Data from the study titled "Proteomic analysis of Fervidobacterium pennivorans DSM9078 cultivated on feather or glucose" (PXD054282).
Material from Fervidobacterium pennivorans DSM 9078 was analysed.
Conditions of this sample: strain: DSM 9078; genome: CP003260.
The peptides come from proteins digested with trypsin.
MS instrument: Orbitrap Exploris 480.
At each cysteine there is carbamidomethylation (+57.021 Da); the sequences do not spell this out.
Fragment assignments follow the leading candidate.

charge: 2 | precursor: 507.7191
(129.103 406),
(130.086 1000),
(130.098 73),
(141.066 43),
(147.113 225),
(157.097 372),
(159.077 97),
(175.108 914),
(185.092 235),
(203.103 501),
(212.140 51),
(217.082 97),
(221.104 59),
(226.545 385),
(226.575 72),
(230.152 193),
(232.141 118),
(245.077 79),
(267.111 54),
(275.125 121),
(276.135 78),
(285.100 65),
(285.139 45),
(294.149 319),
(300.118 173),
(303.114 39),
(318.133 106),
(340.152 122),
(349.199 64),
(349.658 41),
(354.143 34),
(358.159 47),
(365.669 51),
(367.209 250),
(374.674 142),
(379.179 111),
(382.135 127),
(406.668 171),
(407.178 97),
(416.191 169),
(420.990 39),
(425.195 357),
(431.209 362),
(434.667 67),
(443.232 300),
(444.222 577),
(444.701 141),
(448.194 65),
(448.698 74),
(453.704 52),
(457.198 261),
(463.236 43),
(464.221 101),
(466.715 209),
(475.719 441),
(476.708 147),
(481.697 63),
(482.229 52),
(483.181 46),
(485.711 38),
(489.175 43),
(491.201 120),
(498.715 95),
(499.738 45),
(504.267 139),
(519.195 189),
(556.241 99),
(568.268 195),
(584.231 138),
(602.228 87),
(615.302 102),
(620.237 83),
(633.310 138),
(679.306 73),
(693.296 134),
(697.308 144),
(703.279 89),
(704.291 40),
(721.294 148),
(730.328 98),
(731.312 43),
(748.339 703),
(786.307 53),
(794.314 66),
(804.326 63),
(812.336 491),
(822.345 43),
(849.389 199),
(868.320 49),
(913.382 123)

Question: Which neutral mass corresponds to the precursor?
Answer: Computed: 1013.424 Da. Method: (m/z − 1.00728) × 2.

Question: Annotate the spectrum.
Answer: 147.113 = y1 +K, 294.149 = y2 +M[Oxidation], 431.209 = y3 +H, 568.268 = y4 +H, 697.308 = y5 +E, 812.336 = y6 +D, 406.668 = y6^2, 913.382 = y7 +T, 457.198 = y7^2, 203.103 = b2 +TT, 318.133 = b3 +D, 584.231 = b5 +EH, 721.294 = b6 +H, 868.320 = b7 +M[Oxidation], 434.667 = b7^2, 129.103 = y1-H2O, 130.086 = y1-NH3, 230.152 = y2-CH4SO, 367.209 = y3-CH4SO, 504.267 = y4-CH4SO, 633.310 = y5-CH4SO, 679.306 = y5-H2O, 340.152 = y5-H2O^2, 748.339 = y6-CH4SO, 794.314 = y6-H2O, 374.674 = y6-CH4SO^2, 849.389 = y7-CH4SO, 425.195 = y7-CH4SO^2, 448.194 = y7-H2O^2, 185.092 = b2-H2O, 300.118 = b3-H2O, 703.279 = b6-H2O, 804.326 = b7-CH4SO, 175.108 = a2, 556.241 = a5, 693.296 = a6, 475.719 = precursor-CH4SO^2, 498.715 = precursor-H2O^2, 217.082 = internal-TD, 245.077 = internal-DE, 267.111 = internal-EH, 275.125 = internal-HH, 285.100 = internal-HM[Oxidation], 382.135 = internal-DEH, 483.181 = internal-TDEH, 519.195 = internal-DEHH, 448.698 = y7-H2O^2+i

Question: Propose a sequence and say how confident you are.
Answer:
  TTDEHHM[Oxidation]K (very high, 99%)

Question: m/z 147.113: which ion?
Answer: What appears at m/z 147.113 is y1, namely the last residue (K), charge 1+.

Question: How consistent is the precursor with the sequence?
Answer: The calculated value is m/z 507.7191, and the resulting error is 0.0 ppm.

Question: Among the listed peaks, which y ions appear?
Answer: y1, y2, y3, y4, y5, y6 and y7.

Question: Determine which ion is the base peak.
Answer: The peak at m/z 130.086 is y1-NH3: the last residue (K), charge 1+ after loss of ammonia.